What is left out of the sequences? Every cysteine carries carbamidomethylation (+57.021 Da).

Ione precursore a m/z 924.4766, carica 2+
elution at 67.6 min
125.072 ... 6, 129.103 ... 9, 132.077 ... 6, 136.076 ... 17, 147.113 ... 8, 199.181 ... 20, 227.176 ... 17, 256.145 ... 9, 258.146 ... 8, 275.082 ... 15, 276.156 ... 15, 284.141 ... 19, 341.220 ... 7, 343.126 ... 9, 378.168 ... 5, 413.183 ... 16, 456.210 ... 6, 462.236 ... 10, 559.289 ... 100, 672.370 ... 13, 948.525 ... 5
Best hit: ILNCNADVYLIPWEK
Probability correct: 0.99
Runners-up: none close
Modified residues: only the fixed ones
Precursor mass error: +5.3 ppm
Bond coverage: 8 of 14
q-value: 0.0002
From protein: Thiol proteinase inhibitor (KNG1, A0A5F5PUE2)
Measured neutral mass: 1846.939 Da
Ions assigned: 559.289 y4, 199.181 a2, 284.141 int PW, 227.176 b2, 136.076 Imm-Y, 413.183 int PWE, 275.082 int NC, 276.156 y2, 672.370 y5, 462.236 y3, 256.145 int PW-CO, 129.103 y1-H2O, 258.146 y2-H2O, 147.113 y1, 341.220 b3, 378.168 int DVY, 948.525 y7

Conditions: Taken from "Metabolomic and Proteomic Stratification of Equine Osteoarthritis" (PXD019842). Species sampled: Equus caballus. Synovial fluid from horses with varying osteoarthritis severity was analysed by label-free proteomics, both native and after ProteoMiner depletion. The study aims to find protein markers that stratify osteoarthritis severity. Sample conditions: material: synovial fluid; extract: ProteoMiner depleted. The proteins underwent trypsin digestion. The spectra were recorded on Q Exactive.